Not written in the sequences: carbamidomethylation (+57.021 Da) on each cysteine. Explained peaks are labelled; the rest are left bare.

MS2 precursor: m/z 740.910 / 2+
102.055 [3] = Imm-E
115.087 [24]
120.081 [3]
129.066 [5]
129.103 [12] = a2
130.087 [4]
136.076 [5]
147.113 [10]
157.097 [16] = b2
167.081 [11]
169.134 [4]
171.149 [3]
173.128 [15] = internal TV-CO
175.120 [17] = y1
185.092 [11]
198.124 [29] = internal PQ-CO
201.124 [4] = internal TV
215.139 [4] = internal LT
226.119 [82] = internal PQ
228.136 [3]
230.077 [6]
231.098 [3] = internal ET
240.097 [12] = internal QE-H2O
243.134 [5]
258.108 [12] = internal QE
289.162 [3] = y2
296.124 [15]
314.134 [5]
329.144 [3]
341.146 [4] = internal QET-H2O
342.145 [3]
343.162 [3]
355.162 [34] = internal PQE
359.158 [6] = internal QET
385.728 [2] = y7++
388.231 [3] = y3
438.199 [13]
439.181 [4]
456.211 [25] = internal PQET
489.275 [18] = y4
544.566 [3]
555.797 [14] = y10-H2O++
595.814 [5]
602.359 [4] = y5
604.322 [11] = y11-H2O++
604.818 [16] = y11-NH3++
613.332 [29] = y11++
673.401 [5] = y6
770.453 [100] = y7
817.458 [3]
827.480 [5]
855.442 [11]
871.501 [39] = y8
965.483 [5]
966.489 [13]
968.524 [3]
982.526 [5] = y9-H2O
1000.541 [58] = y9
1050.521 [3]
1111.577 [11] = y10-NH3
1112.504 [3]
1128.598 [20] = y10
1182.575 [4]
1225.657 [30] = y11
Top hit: VGVPQETPALTVNR 99%
Modified residues: none
Chemical formula: C64H109N19O21
Calculated monoisotopic mass: 1479.8045 Da
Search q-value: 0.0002
From protein: Acetyl-CoA acyltransferase 2 (ACAA2, A0ABI7Y556)
Position in protein: 77-90
Protein's organism: Felis catus
Observed mass: 1479.805 Da
Stretches of unproven order: V1-G2

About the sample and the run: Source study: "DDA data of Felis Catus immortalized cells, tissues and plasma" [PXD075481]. The sample was sourced from Felis catus. Resource study building a PeptideAtlas of the domestic cat proteome from immortalized feline cell lines, several tissues and serum using DDA proteomics. Tissues come from a single healthy cat, acquired as technical replicate runs; the aim is identification coverage, not comparison between groups. Sample details: material: brain tissue; health: healthy. Proteins were subjected to digestion with trypsin. Acquisition: HCD on Q Exactive HF.